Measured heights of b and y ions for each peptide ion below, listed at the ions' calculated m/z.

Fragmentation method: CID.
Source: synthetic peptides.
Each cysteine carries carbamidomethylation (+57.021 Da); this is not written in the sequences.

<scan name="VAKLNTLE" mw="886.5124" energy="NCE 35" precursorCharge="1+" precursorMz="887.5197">
<mz_values>299.208 412.292 476.235 526.335 589.319 627.382 717.414 740.466 788.451</mz_values>
<intensity_values>300 1500 200 1500 600 2300 2700 10000 300</intensity_values>
<ion>"b(3)" "b(4)" "y(4)" "b(5)" "y(5)" "b(6)" "y(6)" "b(7)" "y(7)"</ion>
</scan>

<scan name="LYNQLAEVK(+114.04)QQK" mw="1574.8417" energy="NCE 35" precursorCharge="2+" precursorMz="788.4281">
<mz_values>275.171 277.155 391.198 403.230 519.256 529.304 587.317 593.333 632.340 645.368 650.354 651.346 703.377 715.375 731.886 744.436 832.420 873.479 931.488 944.516 1057.600 1173.626 1185.659 1299.702 1301.685 1429.743</mz_values>
<intensity_values>300 400 600 1200 1200 100 600 500 2500 7002 5200 500 1500 400 3601 4399 900 5098 2000 10000 3101 1801 900 500 700 600</intensity_values>
<ion>"y(2)" "b(2)" "b(3)" "y(3)" "b(4)" "y(8)++" "b(9)++" "y(9)++" "b(5)" "y(4)" "y(10)++" "b(10)++" "b(6)" "b(11)++" "y(11)++" "y(5)" "b(7)" "y(6)" "b(8)" "y(7)" "y(8)" "b(9)" "y(9)" "y(10)" "b(10)" "b(11)"</ion>
</scan>

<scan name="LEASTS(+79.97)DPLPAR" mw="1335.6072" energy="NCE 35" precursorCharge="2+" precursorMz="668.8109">
<mz_values>243.134 246.156 314.171 343.209 401.203 418.189 456.293 468.713 502.251 512.229 547.748 553.346 612.269 784.276 835.371 881.329 936.419 994.413 1023.451 1091.466 1094.488 1162.503</mz_values>
<intensity_values>3000 200 1899 9902 1500 100 1000 900 700 500 5400 10000 3101 2800 1700 600 1100 4399 2400 200 3501 500</intensity_values>
<ion>"b(2)" "y(2)" "b(3)" "y(3)" "b(4)" "y(7)++" "y(4)" "y(8)++" "b(5)" "y(9)++" "y(10)++" "y(5)" "y(11)++" "b(7)" "y(7)" "b(8)" "y(8)" "b(9)" "y(9)" "b(10)" "y(10)" "b(11)"</ion>
</scan>

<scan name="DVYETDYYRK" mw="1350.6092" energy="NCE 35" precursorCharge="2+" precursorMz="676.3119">
<mz_values>215.103 303.214 378.166 423.211 466.277 487.733 507.209 569.264 603.259 608.256 618.798 629.341 723.283 744.367 845.415 886.346 974.458 1049.410 1137.521 1205.511</mz_values>
<intensity_values>500 400 900 300 1000 800 900 10000 100 400 3799 5200 500 2400 6099 300 3401 100 2300 600</intensity_values>
<ion>"b(2)" "y(2)" "b(3)" "y(6)++" "y(3)" "y(7)++" "b(4)" "y(8)++" "b(9)++" "b(5)" "y(9)++" "y(4)" "b(6)" "y(5)" "y(6)" "b(7)" "y(7)" "b(8)" "y(8)" "b(9)"</ion>
</scan>